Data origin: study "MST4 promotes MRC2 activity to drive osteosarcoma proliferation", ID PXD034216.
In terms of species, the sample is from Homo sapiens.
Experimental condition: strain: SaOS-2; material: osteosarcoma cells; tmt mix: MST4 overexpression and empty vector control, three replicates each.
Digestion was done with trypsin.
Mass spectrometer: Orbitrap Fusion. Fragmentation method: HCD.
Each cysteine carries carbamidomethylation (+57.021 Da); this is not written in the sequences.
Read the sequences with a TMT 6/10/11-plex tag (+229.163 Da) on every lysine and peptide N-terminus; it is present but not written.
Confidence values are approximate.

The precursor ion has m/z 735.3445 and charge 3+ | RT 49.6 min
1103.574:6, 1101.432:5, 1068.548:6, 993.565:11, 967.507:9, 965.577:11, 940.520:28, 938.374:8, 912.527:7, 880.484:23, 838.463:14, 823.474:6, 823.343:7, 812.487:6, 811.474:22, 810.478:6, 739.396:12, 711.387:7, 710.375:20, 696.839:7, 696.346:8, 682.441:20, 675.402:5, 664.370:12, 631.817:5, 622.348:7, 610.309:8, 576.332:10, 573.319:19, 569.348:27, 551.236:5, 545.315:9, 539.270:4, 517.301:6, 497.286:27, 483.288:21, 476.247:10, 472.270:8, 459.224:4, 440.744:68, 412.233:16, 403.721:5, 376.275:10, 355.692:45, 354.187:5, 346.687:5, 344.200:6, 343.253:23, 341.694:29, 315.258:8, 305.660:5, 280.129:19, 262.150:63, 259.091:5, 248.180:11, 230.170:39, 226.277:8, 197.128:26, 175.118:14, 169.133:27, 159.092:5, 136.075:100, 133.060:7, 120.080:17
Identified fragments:
| m/z | ion |
|---|---|
| 136.075 | Y immonium |
| 175.118 | y1 |
| 230.170 | whole tag |
| 262.150 | y2 |
| 315.258 | a1 |
| 343.253 | b1 |
| 551.236 | y5 |
| 569.348 | b3 |
| 682.441 | b4 |
| 811.474 | b5 |
| 823.343 | y8 |
| 938.374 | y9 |
| 940.520 | b6 |
| 1101.432 | y10 |
| 1103.574 | b7 |
Rank 1: LPEIEEYYDGNTSSN(deam)SR (high)
Modifications: deamidation on N15; Monoisotopic mass: 2203.0120 Da; Intensity explained: 37%; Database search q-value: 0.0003; Protein match: ATP-dependent RNA helicase DDX50 (DDX50, Q9BQ39); Residues: 661-677; Neutral mass: 2203.012 Da; Stretches of unproven order: P2-E3, G10-T12, S13-N15